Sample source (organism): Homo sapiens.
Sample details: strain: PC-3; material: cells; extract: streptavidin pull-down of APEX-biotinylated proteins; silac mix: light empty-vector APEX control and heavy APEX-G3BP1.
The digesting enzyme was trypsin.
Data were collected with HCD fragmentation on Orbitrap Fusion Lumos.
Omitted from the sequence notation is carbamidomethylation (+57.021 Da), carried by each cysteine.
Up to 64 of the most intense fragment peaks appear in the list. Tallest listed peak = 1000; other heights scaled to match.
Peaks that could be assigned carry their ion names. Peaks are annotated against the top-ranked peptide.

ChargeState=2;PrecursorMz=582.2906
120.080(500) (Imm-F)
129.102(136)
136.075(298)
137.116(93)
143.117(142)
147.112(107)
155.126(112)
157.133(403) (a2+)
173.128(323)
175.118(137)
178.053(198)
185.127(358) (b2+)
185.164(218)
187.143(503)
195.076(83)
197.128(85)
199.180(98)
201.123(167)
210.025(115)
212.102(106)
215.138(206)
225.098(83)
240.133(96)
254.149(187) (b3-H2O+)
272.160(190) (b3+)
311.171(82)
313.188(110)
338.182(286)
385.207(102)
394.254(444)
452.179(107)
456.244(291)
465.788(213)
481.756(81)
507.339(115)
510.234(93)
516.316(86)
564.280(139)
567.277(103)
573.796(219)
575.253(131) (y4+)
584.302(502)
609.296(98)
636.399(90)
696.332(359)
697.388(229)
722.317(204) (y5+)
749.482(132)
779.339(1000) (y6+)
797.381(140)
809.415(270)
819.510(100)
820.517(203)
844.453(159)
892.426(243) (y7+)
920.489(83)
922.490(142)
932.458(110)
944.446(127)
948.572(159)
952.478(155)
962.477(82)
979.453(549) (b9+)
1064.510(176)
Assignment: ALSIGFETCR(+10.01) [0.99]
Chemical formula: C43[13C]6H80N10[15N]4O16S
Theoretical neutral mass: 1162.5680 Da
Error: -1.2 ppm
Bonds covered: 6 of 9
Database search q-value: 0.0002
Taxon: Homo sapiens
Neutral mass: 1162.567 Da